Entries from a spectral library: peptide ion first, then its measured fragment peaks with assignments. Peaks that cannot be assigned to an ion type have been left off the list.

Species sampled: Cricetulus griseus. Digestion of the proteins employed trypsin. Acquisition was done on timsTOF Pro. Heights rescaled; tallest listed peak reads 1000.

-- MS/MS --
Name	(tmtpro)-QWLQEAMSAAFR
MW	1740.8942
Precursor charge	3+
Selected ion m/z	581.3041
# Ion m/z	abundance	ion
120.082	628	F immonium
159.090	1000	W immonium
405.279	72	a1
433.273	444	b1
464.257	44	y4
551.293	186	y5
591.352	107	a2
619.348	343	b2
682.335	164	y6
704.437	60	a3
732.435	139	b3
753.368	131	y7
860.499	30	b4
864.410	25	y8-H2O
882.414	135	y8
993.447	78	y9-NH3
1010.474	116	y9
Estimated confidence: 0.99

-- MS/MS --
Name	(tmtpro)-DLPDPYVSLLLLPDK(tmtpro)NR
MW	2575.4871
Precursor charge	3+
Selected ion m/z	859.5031
# Ion m/z	abundance	ion
136.077	79	Y immonium
420.240	38	b1
467.276	12	y5^2
533.326	56	b2
721.465	12	y3
745.400	262	b4
842.454	52	b5
933.546	174	y5
1005.531	23	b6
1022.591	46	y15^2
1046.613	48	y6
1159.712	54	y7
1173.612	46	b8-H2O
1191.616	33	b8
1272.802	17	y8
1286.692	63	b9-H2O
1417.774	34	b10
1472.905	27	y10
1571.974	18	y11
1832.110	132	y13
2139.289	19	y16-H2O
2157.279	21	y16
2576.500	1000	prec
Estimated confidence: 0.99